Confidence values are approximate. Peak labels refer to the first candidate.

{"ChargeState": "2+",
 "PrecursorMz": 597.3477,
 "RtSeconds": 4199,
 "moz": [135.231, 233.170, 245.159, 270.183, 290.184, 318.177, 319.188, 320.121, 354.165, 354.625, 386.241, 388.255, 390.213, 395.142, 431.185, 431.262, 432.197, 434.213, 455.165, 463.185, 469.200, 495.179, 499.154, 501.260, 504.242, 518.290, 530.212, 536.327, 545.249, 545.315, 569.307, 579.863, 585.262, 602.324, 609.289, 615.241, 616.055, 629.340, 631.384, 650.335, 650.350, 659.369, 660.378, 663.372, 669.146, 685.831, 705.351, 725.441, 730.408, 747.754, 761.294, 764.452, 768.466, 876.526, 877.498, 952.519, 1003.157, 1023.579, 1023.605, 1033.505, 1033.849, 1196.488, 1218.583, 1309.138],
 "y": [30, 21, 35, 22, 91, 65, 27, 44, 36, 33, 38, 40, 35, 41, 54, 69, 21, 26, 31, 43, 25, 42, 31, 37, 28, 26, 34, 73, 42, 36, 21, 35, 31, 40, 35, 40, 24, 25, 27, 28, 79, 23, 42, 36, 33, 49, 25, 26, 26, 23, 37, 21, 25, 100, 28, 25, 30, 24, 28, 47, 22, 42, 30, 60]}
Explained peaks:
* 388.255 = y4
* 650.350 = y6
* 876.526 = y8
* 1023.579 = y9
* 318.177 = b2
* 431.262 = b3
* 659.369 = b5
* 518.290 = y5-NH3
* 290.184 = a2
* 320.121 = int(DFG)
Proposed peptide: [Carbamidomethyl]-LFLIDFGLAK (confidence 0.80); or something unlisted (confidence 0.20)
Measured neutral mass: 1192.681 Da

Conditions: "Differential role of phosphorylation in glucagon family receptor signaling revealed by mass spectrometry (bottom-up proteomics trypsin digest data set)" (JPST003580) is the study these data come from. organism=Homo sapiens. Recorded for this sample: strain: FreeStyle 293-F; material: cells; treatment: biotinylated GCGR agonist; dose: 1 µM; time: 10 min. The protease here was trypsin.